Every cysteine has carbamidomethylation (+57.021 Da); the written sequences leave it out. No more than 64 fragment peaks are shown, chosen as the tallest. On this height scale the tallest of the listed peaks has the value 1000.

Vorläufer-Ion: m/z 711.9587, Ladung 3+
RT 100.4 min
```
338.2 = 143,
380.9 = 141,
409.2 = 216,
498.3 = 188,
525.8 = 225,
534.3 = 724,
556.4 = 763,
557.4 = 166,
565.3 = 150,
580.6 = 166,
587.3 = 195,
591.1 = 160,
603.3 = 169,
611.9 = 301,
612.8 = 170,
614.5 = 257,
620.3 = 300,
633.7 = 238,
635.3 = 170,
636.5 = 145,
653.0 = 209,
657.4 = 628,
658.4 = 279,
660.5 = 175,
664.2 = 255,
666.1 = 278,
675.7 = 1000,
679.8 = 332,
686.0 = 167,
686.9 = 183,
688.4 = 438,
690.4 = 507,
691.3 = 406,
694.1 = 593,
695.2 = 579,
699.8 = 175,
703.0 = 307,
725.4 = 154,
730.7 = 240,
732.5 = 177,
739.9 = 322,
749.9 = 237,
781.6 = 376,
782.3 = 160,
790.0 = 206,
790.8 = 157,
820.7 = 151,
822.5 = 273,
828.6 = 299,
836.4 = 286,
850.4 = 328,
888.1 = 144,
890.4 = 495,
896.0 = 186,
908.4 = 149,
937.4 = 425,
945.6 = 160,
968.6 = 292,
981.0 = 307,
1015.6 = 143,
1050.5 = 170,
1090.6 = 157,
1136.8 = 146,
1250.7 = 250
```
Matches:
1) NEDNFSCSLCSYTFAYR (confidence 0.99)
Mass error: -1.2 ppm; Matched intensity: 22%; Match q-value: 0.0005; Protein: Zinc finger E-box-binding homeobox 1 (ZEB1, P37275); Protein positions: 196-212; Observed mass: 2132.854 Da; Order not shown by the fragments: N1-F5, S6-S8, L9-C10, S11-Y12, Y16-R17
Fragment ions:
y2 +YR 338.2
y3 +A 409.2
y4 +F 556.4
y5 +T 657.4
y9^2 591.1
b5 620.3
b10^2 614.5
b13^2 +SYT 790.0
b5-17 603.3
y8^2 or b9^2 534.3
y4+i 557.4
y5+i 658.4

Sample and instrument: Sample: Homo sapiens. Experimental condition: strain: CAL-51; material: cell lysate immunoprecipitate; health: breast carcinoma; treatment: control IgG; extract: SDS-PAGE gel band above 170 kDa. Protease used: trypsin. Instrument for these spectra: LTQ Orbitrap Elite. Fragment masses are of low resolution, good to about 0.5 m/z.